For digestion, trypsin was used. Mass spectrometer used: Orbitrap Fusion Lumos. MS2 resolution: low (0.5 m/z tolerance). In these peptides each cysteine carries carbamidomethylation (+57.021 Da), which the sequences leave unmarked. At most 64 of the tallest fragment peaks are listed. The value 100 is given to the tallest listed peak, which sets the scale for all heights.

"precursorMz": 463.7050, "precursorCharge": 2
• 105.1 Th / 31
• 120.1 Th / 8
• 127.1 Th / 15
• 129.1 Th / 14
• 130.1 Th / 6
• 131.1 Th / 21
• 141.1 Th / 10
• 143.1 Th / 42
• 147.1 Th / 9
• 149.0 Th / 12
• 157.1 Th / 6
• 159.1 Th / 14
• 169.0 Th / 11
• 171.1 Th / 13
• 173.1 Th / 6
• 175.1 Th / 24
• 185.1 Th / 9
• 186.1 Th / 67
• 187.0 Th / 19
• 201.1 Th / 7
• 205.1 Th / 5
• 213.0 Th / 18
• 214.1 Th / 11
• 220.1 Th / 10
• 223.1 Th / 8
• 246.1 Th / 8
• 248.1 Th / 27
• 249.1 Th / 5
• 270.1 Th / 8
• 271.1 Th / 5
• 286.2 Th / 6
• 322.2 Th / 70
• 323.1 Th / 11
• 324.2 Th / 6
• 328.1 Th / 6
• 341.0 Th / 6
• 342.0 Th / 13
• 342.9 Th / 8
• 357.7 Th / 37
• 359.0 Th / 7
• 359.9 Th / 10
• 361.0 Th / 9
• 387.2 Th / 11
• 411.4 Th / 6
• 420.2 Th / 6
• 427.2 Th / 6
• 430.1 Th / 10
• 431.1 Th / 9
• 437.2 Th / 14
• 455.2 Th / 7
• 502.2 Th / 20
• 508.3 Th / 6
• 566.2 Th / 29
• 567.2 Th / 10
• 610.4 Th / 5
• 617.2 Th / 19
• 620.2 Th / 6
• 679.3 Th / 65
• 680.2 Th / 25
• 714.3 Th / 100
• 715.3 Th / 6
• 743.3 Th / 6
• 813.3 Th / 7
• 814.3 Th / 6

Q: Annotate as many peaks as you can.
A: y1 175.1, y2 322.2, y3 437.2, y4 566.2, y5 679.3, b2 248.1, y1-H2O 157.1, a2 220.1, imm(F) 120.1, y4+i 567.2, y5+i 680.2

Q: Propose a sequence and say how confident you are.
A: SCLEDFR, probability 0.99

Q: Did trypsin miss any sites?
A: Missed sites: 0.

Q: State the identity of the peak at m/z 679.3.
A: m/z 679.3 is assigned as y5, that is, the last 5 residues (LEDFR), charge 1+.

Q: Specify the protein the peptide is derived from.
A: Collagen alpha-2(IV) chain (COL4A2, P08572), residues 1645 to 1651; the same sequence is also encoded elsewhere (other genes: 2).